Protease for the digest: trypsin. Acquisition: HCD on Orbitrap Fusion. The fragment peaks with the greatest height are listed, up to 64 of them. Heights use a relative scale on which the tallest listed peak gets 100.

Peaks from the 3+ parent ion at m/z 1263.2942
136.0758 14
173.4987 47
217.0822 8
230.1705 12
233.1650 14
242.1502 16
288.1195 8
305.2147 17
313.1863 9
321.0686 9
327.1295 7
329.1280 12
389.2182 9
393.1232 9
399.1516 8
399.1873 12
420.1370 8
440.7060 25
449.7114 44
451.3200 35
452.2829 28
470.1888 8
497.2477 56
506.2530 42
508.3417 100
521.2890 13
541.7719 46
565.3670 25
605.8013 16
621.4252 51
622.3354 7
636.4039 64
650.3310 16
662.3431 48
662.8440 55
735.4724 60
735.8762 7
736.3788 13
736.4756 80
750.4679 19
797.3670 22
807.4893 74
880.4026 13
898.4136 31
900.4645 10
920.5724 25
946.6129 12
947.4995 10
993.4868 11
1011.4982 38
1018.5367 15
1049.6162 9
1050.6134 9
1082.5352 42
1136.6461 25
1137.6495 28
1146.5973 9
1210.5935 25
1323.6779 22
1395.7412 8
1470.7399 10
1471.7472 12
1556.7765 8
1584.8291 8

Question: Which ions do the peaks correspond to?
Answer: 451.32 [y1 +K[+304.2071]]; 508.34 [y2 +G]; 621.43 [y3 +L]; 750.47 [y4 +E]; 807.49 [y5 +G]; 920.57 [y6 +L]; 1049.62 [y7 +E]; 1136.65 [y8 +S]; 1395.74 [y10 +C[+57.0215]V]; 521.29 [b2 +[+304.2071]-SE]; 650.33 [b3 +E]; 797.37 [b4 +M[+15.9949]]; 898.41 [b5 +T]; 1011.50 [b6 +L]; 1082.54 [b7 +A]; 1210.59 [b8 +Q]; 1323.68 [b9 +L]; 1470.74 [b10 +F]; 880.40 [b5-18]; 947.50 [b6-64]; 993.49 [b6-18]; 1018.54 [b7-64]; 1146.60 [b8-64]; 622.34 [a3]; 217.08 [internal SE]; 242.15 [internal QL]; 288.12 [internal SEA]; 313.19 [internal LAQ]; 321.07 [internal C[+57.0215]C[+57.0215]]; 389.22 [internal QLF]; 420.14 [internal C[+57.0215]C[+57.0215]V]; 136.08 [immonium Y]; 305.21 [cleaved tag]; 1050.61 [y7 iso1]; 1137.65 [y8 iso1]; 1471.75 [b10 iso1]

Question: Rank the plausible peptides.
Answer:
1. [+304.2071]-SEEM[+15.9949]TLAQLFLQSEAAYC[+57.0215]C[+57.0215]VSELGELGK[+304.2071] - 0.99

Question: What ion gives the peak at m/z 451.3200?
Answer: At m/z 451.3200: y1, corresponding to the last residue (K), charge 1+.

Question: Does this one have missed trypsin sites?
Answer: No missed cleavages.

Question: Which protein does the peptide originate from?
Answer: V-type proton ATPase subunit a (Atp6v0a1, A0ABK0LQM6), residues 7 to 34.

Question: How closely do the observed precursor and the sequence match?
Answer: The m/z calculates to 1263.2957, so the error is -1.2 ppm.